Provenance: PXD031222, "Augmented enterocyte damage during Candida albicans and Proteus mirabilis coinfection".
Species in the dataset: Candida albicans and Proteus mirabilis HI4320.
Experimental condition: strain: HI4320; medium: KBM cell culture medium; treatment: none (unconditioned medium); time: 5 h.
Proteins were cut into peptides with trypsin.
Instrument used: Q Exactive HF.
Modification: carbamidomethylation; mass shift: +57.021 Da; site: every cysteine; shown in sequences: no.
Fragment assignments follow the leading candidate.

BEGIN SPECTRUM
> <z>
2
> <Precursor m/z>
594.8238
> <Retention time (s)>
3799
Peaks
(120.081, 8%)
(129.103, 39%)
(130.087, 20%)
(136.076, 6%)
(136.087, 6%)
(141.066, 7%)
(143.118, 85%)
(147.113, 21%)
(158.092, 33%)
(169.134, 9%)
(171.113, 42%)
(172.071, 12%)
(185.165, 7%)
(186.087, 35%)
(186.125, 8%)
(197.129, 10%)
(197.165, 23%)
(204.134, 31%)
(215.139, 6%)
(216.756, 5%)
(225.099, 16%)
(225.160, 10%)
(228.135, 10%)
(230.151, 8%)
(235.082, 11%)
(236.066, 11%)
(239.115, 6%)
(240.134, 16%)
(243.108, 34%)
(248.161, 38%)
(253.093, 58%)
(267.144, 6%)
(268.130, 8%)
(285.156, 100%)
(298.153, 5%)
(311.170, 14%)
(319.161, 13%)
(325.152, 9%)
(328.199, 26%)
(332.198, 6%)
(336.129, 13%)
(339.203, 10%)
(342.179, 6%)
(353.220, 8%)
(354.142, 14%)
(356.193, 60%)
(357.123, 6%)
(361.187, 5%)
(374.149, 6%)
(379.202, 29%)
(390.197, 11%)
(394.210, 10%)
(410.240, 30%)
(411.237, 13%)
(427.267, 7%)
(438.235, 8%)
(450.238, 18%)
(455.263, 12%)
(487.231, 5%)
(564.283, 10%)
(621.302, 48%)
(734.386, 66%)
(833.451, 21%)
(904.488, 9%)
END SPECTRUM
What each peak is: y1 +K at 147.113 | y2 +T at 248.161 | y3 +M at 379.202 | y4 +A at 450.238 | y5 +N at 564.283 | y6 +G at 621.302 | y7 +L at 734.386 | y8 +V at 833.451 | y9 +A at 904.488 | b2 +GL at 171.113 | b3 +N at 285.156 | b4 +A at 356.193 | b5 +V at 455.263 | y1-H2O at 129.103 | y1-NH3 at 130.087 | y2-H2O at 230.151 | y3-H2O at 361.187 | b3-H2O at 267.144 | b3-NH3 at 268.130 | b5-NH3 at 438.235 | a2 at 143.118 | a4 at 328.199 | a5 at 427.267 | int NA-CO at 158.092 | int GN at 172.071 | int NA at 186.087 | int LN at 228.135 | int GNA at 243.108 | int GNAM at 374.149
Leading candidate: GLNAVLGNAMTK
Confidence in the match: confident, 99%
Chemical formula: C50H89N15O16S
Error: -0.2 ppm
Bonds covered: 10 of 11
Protein: Potassium antiporter (rosB, B4F1P8)
Measured neutral mass: 1187.633 Da
Residues the ladder does not order: G1-L2